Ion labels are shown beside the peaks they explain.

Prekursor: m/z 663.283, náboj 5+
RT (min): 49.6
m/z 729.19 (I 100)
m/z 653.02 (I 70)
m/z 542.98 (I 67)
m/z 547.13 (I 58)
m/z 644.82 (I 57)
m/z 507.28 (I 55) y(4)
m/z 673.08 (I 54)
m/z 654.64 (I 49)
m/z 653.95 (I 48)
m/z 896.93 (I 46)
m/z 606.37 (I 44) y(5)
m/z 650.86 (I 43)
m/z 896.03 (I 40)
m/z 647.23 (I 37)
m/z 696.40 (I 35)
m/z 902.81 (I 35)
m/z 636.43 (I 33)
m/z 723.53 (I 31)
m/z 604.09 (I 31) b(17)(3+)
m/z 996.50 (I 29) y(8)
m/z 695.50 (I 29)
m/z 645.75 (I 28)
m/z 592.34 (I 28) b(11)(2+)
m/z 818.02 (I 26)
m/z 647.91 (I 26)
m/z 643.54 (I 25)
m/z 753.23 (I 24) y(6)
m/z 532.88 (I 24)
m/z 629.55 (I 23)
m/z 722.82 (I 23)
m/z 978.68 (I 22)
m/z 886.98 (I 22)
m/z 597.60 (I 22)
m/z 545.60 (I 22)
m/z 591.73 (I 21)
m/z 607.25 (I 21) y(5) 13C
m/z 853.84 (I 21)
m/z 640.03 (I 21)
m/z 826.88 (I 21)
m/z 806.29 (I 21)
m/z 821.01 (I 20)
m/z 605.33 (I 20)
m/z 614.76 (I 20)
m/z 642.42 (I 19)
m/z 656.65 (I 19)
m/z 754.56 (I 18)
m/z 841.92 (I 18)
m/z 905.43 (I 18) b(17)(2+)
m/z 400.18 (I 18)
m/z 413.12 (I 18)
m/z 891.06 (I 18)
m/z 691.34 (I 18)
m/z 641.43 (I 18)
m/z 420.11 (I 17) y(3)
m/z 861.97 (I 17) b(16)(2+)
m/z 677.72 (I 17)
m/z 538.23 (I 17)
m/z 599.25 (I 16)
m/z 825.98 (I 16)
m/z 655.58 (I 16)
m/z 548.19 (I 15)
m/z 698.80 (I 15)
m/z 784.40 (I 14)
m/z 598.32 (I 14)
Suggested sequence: RGHN[Deamidated]DGEDSLTHTDVSSFQTMDQM[Oxidation]VSNMR - 50%; RGHNDGEDSLTHTDVSSFQTMDQM[Oxidation]VSNMR selected as M+1 - 20%; RGHNDGEDSLTHTDVSSFQ[Deamidated]TMDQM[Oxidation]VSNMR - 5%
Precursor neutral mass: 3311.379 Da

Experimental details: Species: Homo sapiens. Digestion was done with trypsin. Precursors were fragmented using CID; instrument: LTQ Orbitrap Velos. Fragment tolerance: 0.5 m/z.